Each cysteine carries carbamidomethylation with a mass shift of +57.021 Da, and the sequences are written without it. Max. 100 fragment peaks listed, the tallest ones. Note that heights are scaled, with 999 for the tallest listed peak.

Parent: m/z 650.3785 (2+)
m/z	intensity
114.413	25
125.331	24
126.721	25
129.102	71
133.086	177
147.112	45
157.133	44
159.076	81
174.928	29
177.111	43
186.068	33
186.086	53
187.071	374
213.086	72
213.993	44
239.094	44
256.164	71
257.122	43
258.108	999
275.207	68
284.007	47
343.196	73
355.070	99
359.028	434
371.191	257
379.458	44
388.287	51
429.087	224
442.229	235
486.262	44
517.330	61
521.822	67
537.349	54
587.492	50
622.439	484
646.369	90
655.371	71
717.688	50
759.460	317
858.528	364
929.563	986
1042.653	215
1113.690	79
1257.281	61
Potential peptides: {"N[+0.9840]AAIAVLEELKK": "99%"}
Calculated monoisotopic mass: 1298.7446 Da; Error: -1.6 ppm; Bond coverage: 10 of 11; Source protein: Double-stranded RNA-binding protein Staufen homolog 1 (STAU1, O95793); Location: 240-251; Organism: Homo sapiens; Neutral mass: 1298.742 Da; Order not shown by the fragments: N1-A2
Peak labels: 147.112 y1 | 275.207 y2 | 388.287 y3 | 517.330 y4 | 646.369 y5 | 759.460 y6 | 858.528 y7 | 929.563 y8 | 1042.653 y9 | 521.822 y9 2+ | 1113.690 y10 | 187.071 b2 | 258.108 b3 | 371.191 b4 | 442.229 b5 | 129.102 y1-H2O | 159.076 a2 | 343.196 a4 | 256.164 AAI internal

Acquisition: Sample organism: Homo sapiens. Peptides were generated by digestion with trypsin. Spectra were acquired by HCD fragmentation.